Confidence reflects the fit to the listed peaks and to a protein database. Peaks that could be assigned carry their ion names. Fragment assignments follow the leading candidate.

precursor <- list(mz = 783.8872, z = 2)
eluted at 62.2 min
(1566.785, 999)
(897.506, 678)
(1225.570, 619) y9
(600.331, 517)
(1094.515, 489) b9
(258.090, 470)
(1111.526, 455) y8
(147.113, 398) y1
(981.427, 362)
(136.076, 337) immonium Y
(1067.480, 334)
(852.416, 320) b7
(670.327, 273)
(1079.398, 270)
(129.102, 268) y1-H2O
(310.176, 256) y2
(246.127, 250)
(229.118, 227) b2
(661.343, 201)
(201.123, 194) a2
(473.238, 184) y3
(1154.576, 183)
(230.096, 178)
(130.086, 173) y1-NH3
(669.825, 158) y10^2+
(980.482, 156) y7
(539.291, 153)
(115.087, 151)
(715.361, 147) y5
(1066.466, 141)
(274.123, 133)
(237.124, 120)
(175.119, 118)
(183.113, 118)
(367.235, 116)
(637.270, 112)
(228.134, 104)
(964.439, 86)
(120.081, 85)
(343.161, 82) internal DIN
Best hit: LDINMQHLEYYK
Estimated probability: 99%
Modified residues: none
Monoisotopic mass: 1565.7548 Da
Error: +3.2 ppm
Matched intensity: 42%
Backbone bonds with an ion: 8 of 11
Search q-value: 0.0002
Protein match: Male fertility factor kl5 (kl-5, Q5LJN5)
Neutral mass: 1565.760 Da
Order taken from the database: L1-D2, Q6-H7, L8-E9

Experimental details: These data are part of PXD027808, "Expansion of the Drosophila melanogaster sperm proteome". The specimen is from Drosophila melanogaster. Conditions of this sample: strain: w1118; material: sperm from seminal vesicles; time: 7 days old; medium: cornmeal medium. Proteolysis: trypsin. Instrument used: Q Exactive.